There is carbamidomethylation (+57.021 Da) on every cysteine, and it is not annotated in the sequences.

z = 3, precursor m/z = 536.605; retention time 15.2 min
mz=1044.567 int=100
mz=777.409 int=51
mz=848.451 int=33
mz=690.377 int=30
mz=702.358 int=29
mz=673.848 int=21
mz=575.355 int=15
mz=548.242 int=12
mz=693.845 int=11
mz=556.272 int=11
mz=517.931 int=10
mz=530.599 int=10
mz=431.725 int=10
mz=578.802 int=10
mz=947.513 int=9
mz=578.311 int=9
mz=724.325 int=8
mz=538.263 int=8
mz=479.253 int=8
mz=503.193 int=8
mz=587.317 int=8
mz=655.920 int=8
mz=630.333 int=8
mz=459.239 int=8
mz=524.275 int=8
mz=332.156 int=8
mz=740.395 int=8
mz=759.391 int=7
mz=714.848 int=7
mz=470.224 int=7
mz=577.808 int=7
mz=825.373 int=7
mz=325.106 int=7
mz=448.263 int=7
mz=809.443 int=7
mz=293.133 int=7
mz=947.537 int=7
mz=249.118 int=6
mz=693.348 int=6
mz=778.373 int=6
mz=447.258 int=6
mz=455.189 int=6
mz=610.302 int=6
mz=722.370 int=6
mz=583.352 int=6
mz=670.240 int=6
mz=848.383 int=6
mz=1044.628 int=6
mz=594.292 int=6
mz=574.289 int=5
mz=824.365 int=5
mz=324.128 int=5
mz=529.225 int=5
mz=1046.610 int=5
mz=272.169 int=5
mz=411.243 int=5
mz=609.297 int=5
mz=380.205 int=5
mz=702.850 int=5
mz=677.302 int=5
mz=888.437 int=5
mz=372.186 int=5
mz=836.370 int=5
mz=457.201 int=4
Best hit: GFGSSQPVASN(+0.98)KTAAGK
Confidence: 0.99
Molecular formula: C68H110N20O25 | Share of listed intensity explained: 52% | Cleavages seen: 10 of 16 | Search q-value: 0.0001 | Order not shown by the fragments: G1-F2, S5-Q6, T13-K17
What each peak is: 380.205 is y8-18^2 | 447.258 is y5 | 470.224 is internal PVASN(+0.98) | 530.599 is precursor-18^3 | 575.355 is y6 | 577.808 is y12-18^2 | 578.311 is y12-18^2+i | 630.333 is y13^2 | 673.848 is y14^2 | 690.377 is y7 | 693.348 is y15-18^2 | 702.358 is y15^2 | 759.391 is y8-18 | 777.409 is y8 | 848.451 is y9 | 947.513 is y10 | 1044.567 is y11

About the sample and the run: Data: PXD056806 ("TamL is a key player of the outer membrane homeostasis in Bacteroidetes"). Material from Flavobacterium johnsoniae was analysed. Digested with trypsin. Run on timsTOF Pro.